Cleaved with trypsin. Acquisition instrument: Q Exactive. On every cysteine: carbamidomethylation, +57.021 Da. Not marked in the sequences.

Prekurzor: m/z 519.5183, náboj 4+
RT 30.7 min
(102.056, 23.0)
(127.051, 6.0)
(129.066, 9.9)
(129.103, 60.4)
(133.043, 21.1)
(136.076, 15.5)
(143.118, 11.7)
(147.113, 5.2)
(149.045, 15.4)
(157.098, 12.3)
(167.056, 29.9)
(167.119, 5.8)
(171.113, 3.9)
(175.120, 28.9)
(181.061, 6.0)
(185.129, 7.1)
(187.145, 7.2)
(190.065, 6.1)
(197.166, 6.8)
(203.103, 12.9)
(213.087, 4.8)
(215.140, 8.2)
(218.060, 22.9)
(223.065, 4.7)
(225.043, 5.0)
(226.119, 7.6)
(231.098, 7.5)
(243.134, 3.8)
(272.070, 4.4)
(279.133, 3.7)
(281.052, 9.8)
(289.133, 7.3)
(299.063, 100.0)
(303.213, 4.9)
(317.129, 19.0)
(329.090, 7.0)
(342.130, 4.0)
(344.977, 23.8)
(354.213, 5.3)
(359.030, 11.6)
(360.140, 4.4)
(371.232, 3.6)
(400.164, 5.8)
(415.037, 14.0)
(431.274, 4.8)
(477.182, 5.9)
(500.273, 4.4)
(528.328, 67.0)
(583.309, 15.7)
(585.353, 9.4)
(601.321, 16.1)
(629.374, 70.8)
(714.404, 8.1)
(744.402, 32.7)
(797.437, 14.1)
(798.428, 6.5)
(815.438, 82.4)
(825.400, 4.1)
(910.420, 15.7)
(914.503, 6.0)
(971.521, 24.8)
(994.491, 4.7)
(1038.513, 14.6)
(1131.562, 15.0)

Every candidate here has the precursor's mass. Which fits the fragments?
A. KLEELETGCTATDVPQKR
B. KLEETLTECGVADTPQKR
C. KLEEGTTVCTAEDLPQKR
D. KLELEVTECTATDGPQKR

B

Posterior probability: 99%
Assigned peaks:
102.056 imm(E)
129.103 int(GV-CO)
133.043 imm(C(cam))
143.118 int(VA-CO)
157.098 int(GV)
171.113 int(VA)
175.120 y1
187.145 int(TL-CO)
190.065 int(CG-CO)
203.103 int(ET-CO)
213.087 int(ET-H2O)
215.140 int(TL)
218.060 int(CG)
226.119 int(PQ)
231.098 int(ET)
243.134 int(LE)
303.213 y2
317.129 int(CGV)
342.130 int(EET-H2O)
354.213 int(PQK)
360.140 int(EET)
371.232 b3
431.274 y3
500.273 b4
528.328 y4
583.309 b5-H2O
601.321 b5
629.374 y5
714.404 b6
744.402 y6
797.437 b7-H2O
798.428 b7-NH3
914.503 y8
971.521 y9
1131.562 y10